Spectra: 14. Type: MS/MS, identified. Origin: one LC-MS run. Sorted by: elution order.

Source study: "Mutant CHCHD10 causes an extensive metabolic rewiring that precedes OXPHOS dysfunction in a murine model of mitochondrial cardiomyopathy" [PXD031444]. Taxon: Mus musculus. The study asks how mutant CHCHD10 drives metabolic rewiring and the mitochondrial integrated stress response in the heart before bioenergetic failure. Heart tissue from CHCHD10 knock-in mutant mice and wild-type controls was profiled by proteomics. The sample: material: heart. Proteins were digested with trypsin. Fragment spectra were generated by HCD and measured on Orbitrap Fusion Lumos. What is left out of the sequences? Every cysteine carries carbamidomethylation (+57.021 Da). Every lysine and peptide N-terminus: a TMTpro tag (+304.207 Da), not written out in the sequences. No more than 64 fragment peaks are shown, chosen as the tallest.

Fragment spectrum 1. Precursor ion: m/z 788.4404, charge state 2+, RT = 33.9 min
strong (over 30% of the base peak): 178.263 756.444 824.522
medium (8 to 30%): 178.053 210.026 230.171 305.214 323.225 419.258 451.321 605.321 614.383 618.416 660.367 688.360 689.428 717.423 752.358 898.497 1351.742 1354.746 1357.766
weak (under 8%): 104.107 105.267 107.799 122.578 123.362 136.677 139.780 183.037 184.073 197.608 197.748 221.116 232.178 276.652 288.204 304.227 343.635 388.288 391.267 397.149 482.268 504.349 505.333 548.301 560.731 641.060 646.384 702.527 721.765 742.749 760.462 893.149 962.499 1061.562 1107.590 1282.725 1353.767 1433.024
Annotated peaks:
451.321,y1
614.383,y2
824.522,y4
419.258,b1
548.301,b2
605.321,b3
752.358,b4
962.499,b6
688.360,b4-CH4SO
898.497,b6-CH4SO
1061.562,b7-CH4SO
391.267,a1
756.444,parent-CH4SO^2
305.214,whole tag
Plausible peptides: {"NEGM[+15.9949]PIYK": "secure"}

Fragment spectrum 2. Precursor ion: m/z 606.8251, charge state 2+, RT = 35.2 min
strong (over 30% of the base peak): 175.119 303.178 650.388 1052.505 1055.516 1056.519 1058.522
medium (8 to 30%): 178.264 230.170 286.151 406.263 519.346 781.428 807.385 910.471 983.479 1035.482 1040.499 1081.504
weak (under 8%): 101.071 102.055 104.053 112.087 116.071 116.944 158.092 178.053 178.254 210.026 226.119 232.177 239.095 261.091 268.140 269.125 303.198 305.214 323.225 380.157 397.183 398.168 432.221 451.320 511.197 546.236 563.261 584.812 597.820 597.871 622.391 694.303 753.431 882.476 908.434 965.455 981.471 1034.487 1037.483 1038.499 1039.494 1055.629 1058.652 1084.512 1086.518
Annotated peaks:
175.119,y1
303.178,y2
432.221,y3
563.261,y4
694.303,y5
807.385,y6
406.263,b1
519.346,b2
650.388,b3
781.428,b4
910.471,b5
158.092,y1-NH3
286.151,y2-NH3
546.236,y4-NH3
622.391,a3
753.431,a4
882.476,a5
597.820,parent-H2O^2
101.071,imm. Q
102.055,imm. E
104.053,imm. M
112.087,imm. R-NH3
305.214,whole tag
Plausible peptides: {"TLMMEQR": "secure"}

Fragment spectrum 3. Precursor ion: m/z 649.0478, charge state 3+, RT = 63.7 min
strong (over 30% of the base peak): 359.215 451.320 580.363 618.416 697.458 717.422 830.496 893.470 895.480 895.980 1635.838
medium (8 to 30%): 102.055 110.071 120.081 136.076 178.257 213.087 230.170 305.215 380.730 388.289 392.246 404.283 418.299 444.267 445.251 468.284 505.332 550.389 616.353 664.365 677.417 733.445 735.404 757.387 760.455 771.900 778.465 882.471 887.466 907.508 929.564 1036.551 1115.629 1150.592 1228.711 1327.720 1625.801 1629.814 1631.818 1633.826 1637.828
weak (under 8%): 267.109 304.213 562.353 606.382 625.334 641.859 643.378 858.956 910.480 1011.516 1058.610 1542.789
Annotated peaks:
451.320,y1
580.363,y2
717.422,y3
359.215,y3^2
444.267,y5^2
1327.720,y9
664.365,y9^2
392.246,b1
505.332,b2
618.416,b3
830.496,b5
929.564,b6
1058.610,b7
1115.629,b8
1228.711,b9
562.353,y2-H2O
697.458,b4-H2O
643.378,parent-NH3^3
213.087,int. PD
267.109,int. HE
102.055,imm. E
110.071,imm. H
305.215,whole tag
Plausible peptides: {"SLLPDVEGLHEK": "secure"}

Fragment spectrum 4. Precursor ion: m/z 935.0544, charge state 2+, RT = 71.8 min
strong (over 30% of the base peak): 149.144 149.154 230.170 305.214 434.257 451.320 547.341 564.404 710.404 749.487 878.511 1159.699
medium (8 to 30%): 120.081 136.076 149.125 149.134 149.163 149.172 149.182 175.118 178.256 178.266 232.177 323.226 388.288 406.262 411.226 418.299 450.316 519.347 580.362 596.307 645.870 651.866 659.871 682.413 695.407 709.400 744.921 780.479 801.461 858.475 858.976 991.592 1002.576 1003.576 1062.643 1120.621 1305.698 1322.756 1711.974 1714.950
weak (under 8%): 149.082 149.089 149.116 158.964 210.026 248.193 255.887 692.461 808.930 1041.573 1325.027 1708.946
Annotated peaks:
451.320,y1
564.404,y2
692.461,y3
749.487,y4
1062.643,y7
1159.699,y8
580.362,y8^2
1322.756,y9
434.257,b1
547.341,b2
710.404,b3
991.592,b6
1120.621,b7
1305.698,b9
406.262,a1
519.347,a2
682.413,a3
411.226,int. PALE
596.307,int. PALEGQ
136.076,imm. Y
305.214,whole tag
Plausible peptides: {"ELYPALEGQLK": "secure"}

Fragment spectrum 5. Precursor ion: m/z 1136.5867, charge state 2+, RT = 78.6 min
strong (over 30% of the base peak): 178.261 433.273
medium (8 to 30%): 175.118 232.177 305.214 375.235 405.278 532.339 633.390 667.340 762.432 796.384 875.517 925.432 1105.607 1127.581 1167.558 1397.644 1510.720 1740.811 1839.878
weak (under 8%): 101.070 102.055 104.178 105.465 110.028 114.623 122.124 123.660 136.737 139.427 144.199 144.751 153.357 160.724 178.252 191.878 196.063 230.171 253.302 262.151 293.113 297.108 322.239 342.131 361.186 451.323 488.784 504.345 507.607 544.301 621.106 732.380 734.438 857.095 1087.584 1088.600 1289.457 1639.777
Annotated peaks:
175.118,y1
262.151,y2
375.235,y3
667.340,y5
796.384,y6
925.432,y7
1167.558,y9
1397.644,y11
1510.720,y12
1639.777,y13
1740.811,y14
1839.878,y15
433.273,b1
532.339,b2
633.390,b3
762.432,b4
875.517,b5
1105.607,b7
1087.584,b7-H2O
405.278,a1
504.345,a2
734.438,a4
1127.581,parent-H2O^2
293.113,int. EY
101.070,imm. Q
102.055,imm. E
305.214,whole tag
Plausible peptides: {"QVTEITEIEEEYEISR": "secure"}

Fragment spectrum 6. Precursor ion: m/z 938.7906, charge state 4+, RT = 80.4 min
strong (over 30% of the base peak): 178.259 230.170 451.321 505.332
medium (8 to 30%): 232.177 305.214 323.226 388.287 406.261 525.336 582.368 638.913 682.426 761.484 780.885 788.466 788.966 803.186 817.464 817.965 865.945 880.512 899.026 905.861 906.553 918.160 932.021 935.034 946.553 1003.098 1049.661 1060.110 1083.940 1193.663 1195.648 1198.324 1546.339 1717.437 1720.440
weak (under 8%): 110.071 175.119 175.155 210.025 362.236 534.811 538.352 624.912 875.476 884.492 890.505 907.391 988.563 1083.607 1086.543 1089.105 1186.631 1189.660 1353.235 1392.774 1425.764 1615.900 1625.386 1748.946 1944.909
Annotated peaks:
451.321,y1
1049.661,y6
525.336,y6^2
1392.774,y9
817.464,y11^2
1748.946,y12
1089.105,y16^2
406.261,b1
505.332,b2
582.368,b5^2
638.913,b6^2
682.426,b7^2
788.466,b9^2
1060.110,b14^2
1615.900,y11-H2O
1186.631,y18-NH3^2
880.512,b11-H2O^2
305.214,whole tag
788.966,b9^2+i
817.965,y11^2+i
Plausible peptides: {"TVPKEISPDTTLLDLQNNDISELRK": "probable"}

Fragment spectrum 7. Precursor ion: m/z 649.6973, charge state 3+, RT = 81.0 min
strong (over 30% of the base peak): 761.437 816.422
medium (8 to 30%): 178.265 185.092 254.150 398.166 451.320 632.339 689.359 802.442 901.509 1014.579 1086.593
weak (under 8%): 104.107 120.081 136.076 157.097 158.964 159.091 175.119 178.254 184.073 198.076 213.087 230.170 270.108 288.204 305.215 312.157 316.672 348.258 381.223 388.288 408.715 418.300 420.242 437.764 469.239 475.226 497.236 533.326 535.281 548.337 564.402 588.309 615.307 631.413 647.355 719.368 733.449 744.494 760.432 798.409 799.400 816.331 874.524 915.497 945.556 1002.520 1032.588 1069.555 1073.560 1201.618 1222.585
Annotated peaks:
175.119,y1
535.281,y5
632.339,y6
316.672,y6^2
719.368,y7
816.422,y8
408.715,y8^2
915.497,y9
1002.520,y10
1073.560,y11
420.242,b1
533.326,b2
761.437,b4
874.524,b5
945.556,b6
1032.588,b7
615.307,y6-NH3
798.409,y8-H2O
799.400,y8-NH3
1014.579,b7-H2O
157.097,int. PS-CO
185.092,int. PS
305.215,whole tag
Plausible peptides: {"DLDLLASVPSPSSVSR": "secure"}

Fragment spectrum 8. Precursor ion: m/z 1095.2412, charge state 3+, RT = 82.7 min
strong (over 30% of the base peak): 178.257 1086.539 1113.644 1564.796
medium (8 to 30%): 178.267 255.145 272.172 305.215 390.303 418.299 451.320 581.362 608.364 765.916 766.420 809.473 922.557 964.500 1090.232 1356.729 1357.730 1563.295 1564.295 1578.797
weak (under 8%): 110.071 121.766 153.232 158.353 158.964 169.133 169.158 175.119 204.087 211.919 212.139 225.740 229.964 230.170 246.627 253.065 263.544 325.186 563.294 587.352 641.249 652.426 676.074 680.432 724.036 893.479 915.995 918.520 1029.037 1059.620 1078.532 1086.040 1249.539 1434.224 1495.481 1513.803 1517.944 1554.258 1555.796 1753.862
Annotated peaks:
175.119,y1
272.172,y2
563.294,y5
1113.644,y10
1356.729,y12
418.299,b1
581.362,b2
680.432,b3
809.473,b4
922.557,b5
1059.620,b6
608.364,b7^2
765.916,b10^2
964.500,b14^2
1086.040,b16^2
255.145,y2-NH3
1513.803,b10-NH3
390.303,a1
325.186,int. PVQ
641.249,int. PGQDQD
110.071,imm. H
305.215,whole tag
766.420,b10^2+i
1357.730,y12+i
Plausible peptides: {"LYVELHRGEEPGQDQDPVQLLSGFPR": "secure"}

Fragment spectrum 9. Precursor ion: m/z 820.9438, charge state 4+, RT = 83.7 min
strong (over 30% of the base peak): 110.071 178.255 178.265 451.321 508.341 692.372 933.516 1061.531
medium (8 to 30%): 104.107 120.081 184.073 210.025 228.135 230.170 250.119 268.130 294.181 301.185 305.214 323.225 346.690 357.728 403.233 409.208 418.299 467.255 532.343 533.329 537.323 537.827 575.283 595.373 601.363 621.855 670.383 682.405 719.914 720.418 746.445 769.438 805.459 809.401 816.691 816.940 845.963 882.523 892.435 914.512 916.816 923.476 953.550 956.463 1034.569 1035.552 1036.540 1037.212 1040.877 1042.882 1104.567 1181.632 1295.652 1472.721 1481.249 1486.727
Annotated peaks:
451.321,y1
508.341,y2
595.373,y3
682.405,y4
769.438,y5
882.523,y6
953.550,y7
845.963,y14^2
532.343,b2
692.372,b3
805.459,b4
933.516,b5
816.691,parent-NH3^4
294.181,int. PPV
409.208,int. PPVD
305.214,whole tag
816.940,parent-NH3^4+i
Plausible peptides: {"NICIQPSTLASTPPVDESLALSSSGK": "probable"}

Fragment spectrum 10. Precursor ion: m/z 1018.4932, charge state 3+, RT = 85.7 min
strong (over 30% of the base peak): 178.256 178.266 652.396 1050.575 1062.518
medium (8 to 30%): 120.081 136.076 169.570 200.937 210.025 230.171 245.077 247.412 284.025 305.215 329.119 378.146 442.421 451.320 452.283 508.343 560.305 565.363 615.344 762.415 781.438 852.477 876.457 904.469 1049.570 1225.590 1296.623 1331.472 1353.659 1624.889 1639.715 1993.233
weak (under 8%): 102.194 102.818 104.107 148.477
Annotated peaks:
451.320,y1
508.343,y2
565.363,y3
652.396,y4
781.438,y5
852.477,y6
1050.575,y8
452.283,b1
615.344,b2
762.415,b3
876.457,b4
1062.518,b6
1225.590,b7
1296.623,b8
245.077,int. DE
120.081,imm. F
136.076,imm. Y
305.215,whole tag
Plausible peptides: {"FYFNGEYAGFDEMQPTAESGGK": "secure"}

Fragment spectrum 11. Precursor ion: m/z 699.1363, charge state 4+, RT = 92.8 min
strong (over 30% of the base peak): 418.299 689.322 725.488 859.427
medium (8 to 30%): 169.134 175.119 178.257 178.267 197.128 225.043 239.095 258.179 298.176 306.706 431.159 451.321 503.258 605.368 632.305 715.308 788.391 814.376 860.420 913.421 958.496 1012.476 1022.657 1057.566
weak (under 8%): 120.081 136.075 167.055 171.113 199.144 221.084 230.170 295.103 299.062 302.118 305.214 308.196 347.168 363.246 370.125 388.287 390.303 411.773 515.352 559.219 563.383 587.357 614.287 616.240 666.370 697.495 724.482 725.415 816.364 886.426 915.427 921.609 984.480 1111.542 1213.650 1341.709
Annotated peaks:
175.119,y1
347.168,y3
503.258,y5
632.305,y6
689.322,y7
788.391,y8
859.427,y9
958.496,y10
1057.566,y11
1213.650,y13
1341.709,y15
418.299,b1
515.352,b2
725.488,b4
921.609,b6
1022.657,b7
614.287,y6-H2O
390.303,a1
697.495,a4
169.134,int. PV-CO
171.113,int. VA
197.128,int. PV
199.144,int. VV
298.176,int. PVT
302.118,int. PGM[+15.9949]
308.196,int. PPL
431.159,int. PGM[+15.9949]E
559.219,int. PGM[+15.9949]EGA
605.368,int. PPLPVT
305.214,whole tag
Plausible peptides: {"LPPLPVTPGM[+15.9949]EGAGVVVAVGEGVGDR": "secure"}

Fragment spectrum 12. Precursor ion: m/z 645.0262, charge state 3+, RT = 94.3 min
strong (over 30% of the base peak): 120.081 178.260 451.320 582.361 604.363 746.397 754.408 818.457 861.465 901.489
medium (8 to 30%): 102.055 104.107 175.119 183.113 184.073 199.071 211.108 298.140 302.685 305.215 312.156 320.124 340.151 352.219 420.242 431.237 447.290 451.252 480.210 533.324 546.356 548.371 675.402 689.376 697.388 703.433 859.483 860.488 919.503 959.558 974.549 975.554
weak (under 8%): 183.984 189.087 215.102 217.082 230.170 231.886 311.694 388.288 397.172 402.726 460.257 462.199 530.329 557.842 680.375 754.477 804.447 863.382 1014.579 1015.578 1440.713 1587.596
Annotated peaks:
451.320,y1
582.361,y2
697.388,y3
754.408,y4
420.242,b1
533.324,b2
604.363,b3
703.433,b4
818.457,b5
919.503,b6
189.087,int. DT-CO
199.071,int. DT-H2O
215.102,int. VD
217.082,int. DT
320.124,int. FGD
120.081,imm. F
305.215,whole tag
Plausible peptides: {"DIAVDTLFGDMK": "secure"}

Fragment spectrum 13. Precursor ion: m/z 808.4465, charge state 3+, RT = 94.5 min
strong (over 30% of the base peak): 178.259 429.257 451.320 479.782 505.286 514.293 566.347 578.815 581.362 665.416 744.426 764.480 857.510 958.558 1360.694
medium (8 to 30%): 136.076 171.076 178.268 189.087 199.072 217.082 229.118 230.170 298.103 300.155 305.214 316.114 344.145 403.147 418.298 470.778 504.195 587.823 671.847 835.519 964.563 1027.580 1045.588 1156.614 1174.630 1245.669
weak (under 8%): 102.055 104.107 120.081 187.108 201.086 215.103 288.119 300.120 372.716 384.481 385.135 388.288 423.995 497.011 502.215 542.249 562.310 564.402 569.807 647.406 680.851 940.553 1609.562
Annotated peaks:
451.320,y1
566.347,y2
665.416,y3
764.480,y4
835.519,y5
964.563,y6
418.298,b1
581.362,b2
744.426,b3
857.510,b4
958.558,b5
1045.588,b6
1174.630,b7
1245.669,b8
1360.694,b9
647.406,y3-H2O
940.553,b5-H2O
1027.580,b6-H2O
1156.614,b7-H2O
171.076,int. TS-H2O
187.108,int. DV-CO
189.087,int. TS
199.072,int. SE-H2O
201.086,int. EA
215.103,int. DV
217.082,int. SE
229.118,int. VE
288.119,int. SEA
298.103,int. EAD-H2O
300.155,int. VEA
316.114,int. EAD
344.145,int. DVE
403.147,int. SEAD
102.055,imm. E
136.076,imm. Y
305.214,whole tag
Plausible peptides: {"LYYLTSEADVEAVVDK": "secure"}

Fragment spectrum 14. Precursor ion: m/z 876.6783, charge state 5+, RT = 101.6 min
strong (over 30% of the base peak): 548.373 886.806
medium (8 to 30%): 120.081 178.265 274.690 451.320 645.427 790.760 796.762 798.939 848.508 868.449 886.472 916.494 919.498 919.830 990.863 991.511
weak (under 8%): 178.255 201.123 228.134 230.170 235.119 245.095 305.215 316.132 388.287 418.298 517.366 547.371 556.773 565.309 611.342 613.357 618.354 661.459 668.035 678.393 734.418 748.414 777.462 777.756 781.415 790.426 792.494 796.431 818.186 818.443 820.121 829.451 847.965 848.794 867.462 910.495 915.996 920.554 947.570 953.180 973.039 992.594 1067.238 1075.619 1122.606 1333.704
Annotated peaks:
451.320,y1
548.373,y2
274.690,y2^2
661.459,y3
418.298,b1
517.366,b2
645.427,b3
792.494,b4
920.554,b5
613.357,b8^2
734.418,b10^2
798.939,b11^2
915.996,b13^2
748.414,b17^3
796.431,b19^3
829.451,b20^3
867.462,b22^3
886.472,b23^3
919.498,b24^3
990.863,b26^3
910.495,y15-NH3^2
790.426,b11-NH3^2
228.134,int. VQ
235.119,int. PH
120.081,imm. F
305.215,whole tag
796.762,b19^3+i
886.806,b23^3+i
916.494,b13^2+i
919.830,b24^3+i
Plausible peptides: {"LVQFQAPHLEEPHLGLESGVGGGVVDLNAFDSTLPK": "secure"}
Further peaks fit a co-eluting peptide: QGQYSPM[+15.9949]AIEEQVAVIYAGVR (3+, m/z 877.13): y5 565.309, b3 618.354, y6 678.393, y7 777.462, b4 781.415, b5 868.449, y9 947.570, y12 1333.704